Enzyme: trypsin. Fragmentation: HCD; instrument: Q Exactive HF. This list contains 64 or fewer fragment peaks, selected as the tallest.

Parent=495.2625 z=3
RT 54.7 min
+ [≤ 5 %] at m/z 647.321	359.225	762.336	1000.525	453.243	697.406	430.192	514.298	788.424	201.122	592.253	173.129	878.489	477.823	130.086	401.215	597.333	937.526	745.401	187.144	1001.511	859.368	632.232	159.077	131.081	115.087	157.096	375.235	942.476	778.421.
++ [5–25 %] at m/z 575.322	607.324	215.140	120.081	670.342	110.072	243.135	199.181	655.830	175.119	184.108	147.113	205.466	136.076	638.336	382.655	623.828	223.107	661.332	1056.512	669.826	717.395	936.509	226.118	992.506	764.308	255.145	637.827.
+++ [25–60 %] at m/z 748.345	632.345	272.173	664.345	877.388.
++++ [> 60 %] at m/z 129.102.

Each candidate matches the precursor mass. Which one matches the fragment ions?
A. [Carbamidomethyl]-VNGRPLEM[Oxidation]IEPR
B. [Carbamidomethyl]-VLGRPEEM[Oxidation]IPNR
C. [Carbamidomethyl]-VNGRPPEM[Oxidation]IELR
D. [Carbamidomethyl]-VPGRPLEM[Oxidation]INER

Which one? A, [Carbamidomethyl]-VNGRPLEM[Oxidation]IEPR. b and y ions matched in the spectrum: 9 for A, 3 for B, 5 for C and 3 for D.

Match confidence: very likely
Peaks accounted for:
ion	m/z
a1	129.102
b1	157.096
y1	175.119
y2-17	255.145
y2	272.173
y3	401.215
y4	514.298
y10-64^2+	575.322
y5-64	597.333
y10^2+	607.324
y11-64^2+	632.345
y11-17^2+	655.830
y5	661.332
y11^2+	664.345
y8	1000.525